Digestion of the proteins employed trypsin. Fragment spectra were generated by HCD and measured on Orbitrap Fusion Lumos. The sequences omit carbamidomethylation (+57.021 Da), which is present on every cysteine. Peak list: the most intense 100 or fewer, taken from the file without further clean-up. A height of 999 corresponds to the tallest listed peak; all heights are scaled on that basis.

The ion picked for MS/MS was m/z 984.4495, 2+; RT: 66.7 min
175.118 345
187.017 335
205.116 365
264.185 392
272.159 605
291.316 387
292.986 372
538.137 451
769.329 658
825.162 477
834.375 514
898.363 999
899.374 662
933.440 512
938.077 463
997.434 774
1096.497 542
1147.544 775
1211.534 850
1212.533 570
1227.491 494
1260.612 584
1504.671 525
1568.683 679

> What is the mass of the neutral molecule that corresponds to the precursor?
Subtract 1.00728 from the m/z and multiply the result by 2: 1966.884 Da.

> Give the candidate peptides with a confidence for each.
  TGLQDELDVVEGM[Oxidation]QFDR	very high

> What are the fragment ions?
175.118 [y1], 769.329 [y6], 898.363 [y7], 997.434 [y8], 1096.497 [y9], 1211.534 [y10], 1568.683 [y13], 272.159 [b3], 933.440 [y8-CH4SO], 1260.612 [y11-CH4SO], 899.374 [y7 isotope], 1212.533 [y10 isotope]

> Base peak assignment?
The peak at m/z 898.363 belongs to y7, i.e. the last 7 residues (EGMQFDR), charge 1+.